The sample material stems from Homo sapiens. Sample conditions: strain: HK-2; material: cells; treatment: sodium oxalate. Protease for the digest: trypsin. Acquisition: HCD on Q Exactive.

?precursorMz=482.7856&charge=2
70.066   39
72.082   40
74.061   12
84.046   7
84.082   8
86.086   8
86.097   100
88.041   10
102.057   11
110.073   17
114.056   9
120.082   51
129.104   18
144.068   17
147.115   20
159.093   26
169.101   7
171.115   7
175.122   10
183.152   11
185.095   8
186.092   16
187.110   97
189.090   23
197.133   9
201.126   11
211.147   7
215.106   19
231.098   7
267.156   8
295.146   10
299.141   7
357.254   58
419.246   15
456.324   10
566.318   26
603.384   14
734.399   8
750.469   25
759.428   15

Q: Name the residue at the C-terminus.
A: Residue: lysine (K).

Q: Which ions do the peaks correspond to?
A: {"147.12": "y1 +K", "357.25": "y3 +PL", "456.32": "y4 +V", "750.47": "y6 +FF", "215.11": "b2 +DV", "129.10": "y1-H2O", "88.04": "a1", "187.11": "a2", "183.15": "int PL-CO", "197.13": "int VP", "211.15": "int PL", "295.15": "int FF", "70.07": "imm. P", "72.08": "imm. V", "84.08": "imm. K-NH3", "86.10": "imm. L/I", "120.08": "imm. F"}

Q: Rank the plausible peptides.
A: DVFFVPLK - high, 98%